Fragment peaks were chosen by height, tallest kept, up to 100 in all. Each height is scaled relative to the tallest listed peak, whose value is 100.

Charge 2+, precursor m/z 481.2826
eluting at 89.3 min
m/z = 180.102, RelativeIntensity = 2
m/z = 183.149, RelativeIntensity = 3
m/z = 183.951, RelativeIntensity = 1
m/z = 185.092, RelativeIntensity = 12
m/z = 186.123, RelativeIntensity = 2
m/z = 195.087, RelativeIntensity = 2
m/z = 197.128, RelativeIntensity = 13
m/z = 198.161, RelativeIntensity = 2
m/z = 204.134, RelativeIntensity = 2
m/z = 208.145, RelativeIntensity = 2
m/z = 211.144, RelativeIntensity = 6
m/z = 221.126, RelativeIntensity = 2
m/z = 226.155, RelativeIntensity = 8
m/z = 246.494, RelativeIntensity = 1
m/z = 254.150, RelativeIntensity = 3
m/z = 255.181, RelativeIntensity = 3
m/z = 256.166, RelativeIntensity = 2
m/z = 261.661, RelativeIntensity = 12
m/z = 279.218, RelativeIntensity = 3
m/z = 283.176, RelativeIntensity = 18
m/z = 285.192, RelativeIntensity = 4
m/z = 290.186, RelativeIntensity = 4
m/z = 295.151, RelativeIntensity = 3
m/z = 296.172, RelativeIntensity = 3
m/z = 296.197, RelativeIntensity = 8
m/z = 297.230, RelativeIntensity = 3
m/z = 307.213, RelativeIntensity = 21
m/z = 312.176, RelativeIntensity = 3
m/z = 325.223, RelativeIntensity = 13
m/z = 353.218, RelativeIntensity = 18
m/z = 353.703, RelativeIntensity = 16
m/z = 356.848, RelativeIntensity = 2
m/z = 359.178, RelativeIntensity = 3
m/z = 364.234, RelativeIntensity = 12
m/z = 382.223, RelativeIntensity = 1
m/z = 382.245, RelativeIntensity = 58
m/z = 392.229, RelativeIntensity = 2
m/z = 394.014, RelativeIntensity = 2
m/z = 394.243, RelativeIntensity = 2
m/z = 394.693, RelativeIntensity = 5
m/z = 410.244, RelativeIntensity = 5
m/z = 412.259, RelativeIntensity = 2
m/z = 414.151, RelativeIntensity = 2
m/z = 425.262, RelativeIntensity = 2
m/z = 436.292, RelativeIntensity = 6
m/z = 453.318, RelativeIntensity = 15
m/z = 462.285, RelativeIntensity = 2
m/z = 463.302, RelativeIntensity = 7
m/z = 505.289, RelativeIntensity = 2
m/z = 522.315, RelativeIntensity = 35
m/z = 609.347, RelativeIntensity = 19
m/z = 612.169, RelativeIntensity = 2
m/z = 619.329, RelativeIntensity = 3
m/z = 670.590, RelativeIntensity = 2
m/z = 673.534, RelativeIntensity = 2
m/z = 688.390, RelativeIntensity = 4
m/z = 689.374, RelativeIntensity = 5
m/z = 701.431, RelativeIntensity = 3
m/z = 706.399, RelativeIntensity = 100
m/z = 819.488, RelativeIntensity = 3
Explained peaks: 706.399 -> y5, 353.703 -> y5^2, 689.374 -> y5-17, 688.390 -> b6, 256.166 -> b3, 412.259 -> b4
Top candidate: AIAREFVR (0.65)

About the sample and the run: The material is from Chlorobaculum tepidum TLS. Sample details: material: whole cell lysate; time: 20 hours post incubation. Proteins were digested with trypsin. The technique used to fragment the peptides was HCD.